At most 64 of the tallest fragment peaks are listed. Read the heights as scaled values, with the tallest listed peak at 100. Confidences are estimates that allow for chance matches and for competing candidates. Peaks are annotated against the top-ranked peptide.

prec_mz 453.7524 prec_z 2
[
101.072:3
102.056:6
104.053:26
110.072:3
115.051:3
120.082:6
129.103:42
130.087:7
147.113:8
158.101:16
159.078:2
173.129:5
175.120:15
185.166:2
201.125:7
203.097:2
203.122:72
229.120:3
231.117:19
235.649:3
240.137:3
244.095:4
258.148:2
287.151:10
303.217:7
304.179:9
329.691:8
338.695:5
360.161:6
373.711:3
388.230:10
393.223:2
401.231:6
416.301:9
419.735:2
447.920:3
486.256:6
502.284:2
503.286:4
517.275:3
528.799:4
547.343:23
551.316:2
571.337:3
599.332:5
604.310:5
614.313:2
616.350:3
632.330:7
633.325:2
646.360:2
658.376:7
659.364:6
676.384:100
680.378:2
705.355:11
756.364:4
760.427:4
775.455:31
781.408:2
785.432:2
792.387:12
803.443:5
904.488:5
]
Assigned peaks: 175.120 = y1 | 303.217 = y2 | 416.301 = y3 | 547.343 = y4 | 676.384 = y5 | 338.695 = y5(2+) | 775.455 = y6 | 388.230 = y6(2+) | 231.117 = b2 | 360.161 = b3 | 658.376 = y5-H2O | 659.364 = y5-NH3 | 329.691 = y5-H2O(2+) | 203.122 = a2 | 201.125 = VE-CO internal | 229.120 = VE internal | 102.056 = E immonium | 104.053 = M immonium
Match: MVEMIKR
Conf.: very high
Modifications: none
Elemental formula: C38H71N11O10S2
Monoisotopic mass: 905.4827 Da
Error: +8.3 ppm
Cleavages seen: 6 of 6
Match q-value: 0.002
Specificity: one end was not made by the enzyme
Order not shown by the fragments: none

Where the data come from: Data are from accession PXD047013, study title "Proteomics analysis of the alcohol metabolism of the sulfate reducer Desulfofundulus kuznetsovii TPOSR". organism=Desulfofundulus sp. TPOSR. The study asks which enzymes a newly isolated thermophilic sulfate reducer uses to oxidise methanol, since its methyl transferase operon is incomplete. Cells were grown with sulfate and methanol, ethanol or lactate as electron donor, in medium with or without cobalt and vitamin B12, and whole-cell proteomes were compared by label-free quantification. Sample details: strain: TPOSR (DSM 110707); genome: GCF_011393055.1; material: cells; treatment: methanol (20 mM) as electron donor; time: mid-exponential phase. Enzyme used for proteolysis: trypsin. The spectra come from Orbitrap Exploris 480, and fragmentation was by HCD.